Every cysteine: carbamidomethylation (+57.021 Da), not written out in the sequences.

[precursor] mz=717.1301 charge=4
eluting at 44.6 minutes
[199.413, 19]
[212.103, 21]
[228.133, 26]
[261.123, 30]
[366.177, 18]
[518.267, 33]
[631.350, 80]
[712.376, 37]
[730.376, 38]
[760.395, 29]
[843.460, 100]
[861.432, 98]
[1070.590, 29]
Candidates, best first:
1. RSANSLTLINPTPYYLTVTELNAGTR (fairly confident, 90%)
PTMs: none | Elemental formula: C126H205N35O41 | Explained intensity: 93% | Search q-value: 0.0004 | Measured neutral mass: 2864.491 Da
Marked peaks: 212.103 [int. NP]; 228.133 [int. IN]; 261.123 [int. PY]; 518.267 [y5]; 631.350 [y6]; 712.376 [b7-H2O]; 730.376 [b7]; 760.395 [y7]; 843.460 [b8]; 861.432 [y8]; 1070.590 [b10]

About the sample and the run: Peptides were generated by digestion with trypsin. Spectrometer: Q Exactive.